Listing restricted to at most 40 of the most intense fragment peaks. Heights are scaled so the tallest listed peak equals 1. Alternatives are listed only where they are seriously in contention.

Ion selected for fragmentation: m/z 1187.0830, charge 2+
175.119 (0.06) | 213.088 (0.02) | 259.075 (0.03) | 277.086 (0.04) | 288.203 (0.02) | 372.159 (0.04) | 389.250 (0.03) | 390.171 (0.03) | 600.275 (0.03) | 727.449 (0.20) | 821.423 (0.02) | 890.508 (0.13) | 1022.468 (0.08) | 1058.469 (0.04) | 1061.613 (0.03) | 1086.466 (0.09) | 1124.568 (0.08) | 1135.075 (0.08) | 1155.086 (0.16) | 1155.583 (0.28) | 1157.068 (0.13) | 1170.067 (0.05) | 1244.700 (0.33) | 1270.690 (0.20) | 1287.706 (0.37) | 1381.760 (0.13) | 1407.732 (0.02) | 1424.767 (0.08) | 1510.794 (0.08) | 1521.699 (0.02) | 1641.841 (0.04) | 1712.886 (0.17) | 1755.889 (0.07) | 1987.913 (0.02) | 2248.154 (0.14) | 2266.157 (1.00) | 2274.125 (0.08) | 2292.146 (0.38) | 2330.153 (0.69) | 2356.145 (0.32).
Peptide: EM[+15.9949]LLDAMEHPEK[+43.0058]YPQLTIR (85%)
Theoretical neutral mass: 2372.1505 Da | Precursor mass error: +0.4 ppm | Intensity explained: 35% | Cleavages seen: 11 of 18
Peaks accounted for:
- y10, 1287.706
- prec-CH4SO^2+ M+1, 1155.583
- y10-NH3, 1270.690
- y6, 727.449
- prec-CH4SO^2+, 1155.086
- y7, 890.508
- b9, 1086.466
- y11, 1424.767
- b9-CH4SO, 1022.468
- y14, 1755.889
- y1, 175.119
- b3-H2O, 372.159
- b2, 277.086
- a9, 1058.469
- b5-H2O, 600.275
- y8, 1061.613
- b2-H2O, 259.075
- y3, 389.250
- b3, 390.171
- b2-CH4SO, 213.088
- y11-NH3, 1407.732
- y2, 288.203

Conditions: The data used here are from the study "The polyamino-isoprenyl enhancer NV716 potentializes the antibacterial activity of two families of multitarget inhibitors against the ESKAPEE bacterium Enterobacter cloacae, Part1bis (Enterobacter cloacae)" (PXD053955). The sample comes from Enterobacter cloacae. The sample: strain: ATCC 23355; material: cell lysate; extract: streptavidin enrichment of click-labelled proteins. Protein digestion was performed with trypsin. Measurements were performed with Q Exactive Plus as the instrument. Peaks come from MaxQuant's processed lists, in which most multiply charged fragments are given as 1+.